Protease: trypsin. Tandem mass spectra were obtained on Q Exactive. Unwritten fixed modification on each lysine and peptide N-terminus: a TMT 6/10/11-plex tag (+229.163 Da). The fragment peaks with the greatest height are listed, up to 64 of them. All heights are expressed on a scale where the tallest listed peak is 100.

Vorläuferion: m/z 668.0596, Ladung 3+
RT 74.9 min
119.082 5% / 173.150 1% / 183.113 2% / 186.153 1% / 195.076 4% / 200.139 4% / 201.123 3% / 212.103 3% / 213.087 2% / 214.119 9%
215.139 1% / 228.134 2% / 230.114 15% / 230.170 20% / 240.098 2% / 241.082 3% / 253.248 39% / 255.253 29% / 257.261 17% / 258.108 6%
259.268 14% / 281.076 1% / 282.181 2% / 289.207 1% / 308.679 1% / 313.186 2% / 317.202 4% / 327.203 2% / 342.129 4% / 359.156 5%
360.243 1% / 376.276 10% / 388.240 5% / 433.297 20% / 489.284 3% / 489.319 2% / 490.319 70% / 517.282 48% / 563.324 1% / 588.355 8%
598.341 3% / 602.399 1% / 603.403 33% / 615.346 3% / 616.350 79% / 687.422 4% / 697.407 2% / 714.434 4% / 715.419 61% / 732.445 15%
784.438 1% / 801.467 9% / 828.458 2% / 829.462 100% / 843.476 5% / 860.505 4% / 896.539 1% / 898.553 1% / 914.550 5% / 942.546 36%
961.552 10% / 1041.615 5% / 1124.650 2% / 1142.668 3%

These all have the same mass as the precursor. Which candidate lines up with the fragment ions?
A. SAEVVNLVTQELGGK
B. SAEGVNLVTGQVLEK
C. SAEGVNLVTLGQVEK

(A)
Matched b and y ions stand at 16 for A, 5 for B and 6 for C.

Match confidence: near certain
Fragment assignments: 376.276 y1, 433.297 y2, 490.319 y3, 603.403 y4, 732.445 y5, 860.505 y6, 961.552 y7, 317.202 b1, 388.240 b2, 517.282 b3, 616.350 b4, 715.419 b5, 829.462 b6, 942.546 b7, 1041.615 b8, 1142.668 b9, 714.434 y5-H2O, 598.341 b4-H2O, 697.407 b5-H2O, 1124.650 b9-H2O, 289.207 a1, 360.243 a2, 489.284 a3, 588.355 a4, 687.422 a5, 801.467 a6, 914.550 a7, 183.113 internal-VT-H2O, 200.139 internal-NL-CO, 201.123 internal-VT, 212.103 internal-TQ-H2O, 214.119 internal-VN, 228.134 internal-NL, 230.114 internal-TQ, 240.098 internal-QE-H2O, 258.108 internal-QE, 313.186 internal-VVN, 327.203 internal-VNL, 359.156 internal-TQE, 230.170 tag ion